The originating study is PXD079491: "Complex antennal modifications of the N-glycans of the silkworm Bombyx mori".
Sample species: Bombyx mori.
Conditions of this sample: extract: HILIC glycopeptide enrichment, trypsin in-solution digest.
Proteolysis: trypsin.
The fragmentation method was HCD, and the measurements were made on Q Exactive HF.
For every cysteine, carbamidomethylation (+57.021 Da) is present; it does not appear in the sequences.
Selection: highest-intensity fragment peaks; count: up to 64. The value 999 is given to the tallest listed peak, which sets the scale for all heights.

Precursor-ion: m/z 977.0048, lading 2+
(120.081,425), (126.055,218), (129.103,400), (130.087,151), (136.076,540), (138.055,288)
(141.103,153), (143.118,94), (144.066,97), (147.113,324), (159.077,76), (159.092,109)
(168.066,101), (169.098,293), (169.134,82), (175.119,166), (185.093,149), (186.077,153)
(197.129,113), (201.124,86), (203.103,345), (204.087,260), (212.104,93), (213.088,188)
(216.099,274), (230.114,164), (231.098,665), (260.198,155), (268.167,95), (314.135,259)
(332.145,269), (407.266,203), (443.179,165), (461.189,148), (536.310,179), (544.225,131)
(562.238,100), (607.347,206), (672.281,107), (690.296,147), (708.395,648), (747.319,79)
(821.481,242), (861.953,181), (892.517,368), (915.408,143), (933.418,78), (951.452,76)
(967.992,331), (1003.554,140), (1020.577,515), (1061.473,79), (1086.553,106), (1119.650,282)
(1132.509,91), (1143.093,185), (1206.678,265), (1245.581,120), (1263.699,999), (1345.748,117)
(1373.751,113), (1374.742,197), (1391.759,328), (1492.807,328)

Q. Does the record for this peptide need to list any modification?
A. Modifications to report: none.

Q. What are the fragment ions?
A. y1 at 147.113; y2 at 260.198; y3 at 407.266; y4 at 536.310; y5 at 607.347; y6 at 708.395; y7 at 821.481; y8 at 892.517; y9 at 1020.577; y10 at 1119.650; y11 at 1206.678; y12 at 1263.699; y13 at 1391.759; y14 at 1492.807; y16++ at 861.953; b2 at 231.098; b3 at 332.145; b4 at 461.189; b5 at 562.238; b6 at 690.296; b7 at 747.319; b9 at 933.418; b10 at 1061.473; b11 at 1132.509; y1-H2O at 129.103; y1-NH3 at 130.087; y9-NH3 at 1003.554; y13-H2O at 1373.751; y13-NH3 at 1374.742; b2-H2O at 213.088; b3-H2O at 314.135; b4-H2O at 443.179; b5-H2O at 544.225; b6-H2O at 672.281; b9-H2O at 915.408; a2 at 203.103; p-H2O++ at 967.992; int. TQ-H2O at 212.104; int. TQ at 230.114; imm(F) at 120.081

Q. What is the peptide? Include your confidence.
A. {"TETETQGSVQAITAEFIK": "99%"}

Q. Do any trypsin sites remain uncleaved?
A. Count: 0.

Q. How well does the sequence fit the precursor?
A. Computed m/z 976.9942, giving +10.8 ppm error.

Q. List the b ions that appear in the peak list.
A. b2, b3, b4, b5, b6, b7, b9, b10 and b11.